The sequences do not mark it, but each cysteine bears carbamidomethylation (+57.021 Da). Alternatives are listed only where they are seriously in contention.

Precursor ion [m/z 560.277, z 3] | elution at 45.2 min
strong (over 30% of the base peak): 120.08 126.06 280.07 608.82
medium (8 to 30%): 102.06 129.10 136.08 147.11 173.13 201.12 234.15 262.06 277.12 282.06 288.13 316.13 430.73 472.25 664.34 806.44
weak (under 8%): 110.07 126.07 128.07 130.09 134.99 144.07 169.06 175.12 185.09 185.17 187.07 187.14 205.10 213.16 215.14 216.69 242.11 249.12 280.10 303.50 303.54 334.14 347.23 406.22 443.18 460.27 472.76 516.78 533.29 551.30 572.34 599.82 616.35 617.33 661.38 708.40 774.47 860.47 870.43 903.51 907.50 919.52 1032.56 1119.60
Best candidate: EGFEPSEELKADISK (prob. 99%)
Mods: none
Monoisotopic mass: 1677.8097 Da
Explained intensity: 40%
Cleavages seen: 12 of 14
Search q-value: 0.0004
Protein: acetate--CoA ligase (acsA, A0ABT6TID4)
Position in protein: 509-523
Neutral mass: 1677.809 Da
Stretches of unproven order: E1-G2, A11-D12
What each peak is:
608.82	y11 2+
120.08	immonium F
102.06	a1
664.34	y12-H2O 2+
129.10	y1-H2O
147.11	y1
316.13	b3-H2O
234.15	y2
599.82	y11-H2O 2+
661.38	y6
130.09	y1-NH3
169.06	b2-H2O
347.23	y3
533.29	y5
187.07	b2
774.47	y7
903.51	y8
1032.56	y9
1119.60	y10
516.78	y9 2+
334.14	b3
443.18	int. EPSE

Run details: Derived from Cohnella sp. Sample details: strain: 56 VKM B-36720; genome: JAZDQE000000000; material: culture supernatant (secretome); extract: in-gel tryptic digest. Protease: trypsin. Data were collected with HCD fragmentation on Q Exactive HF.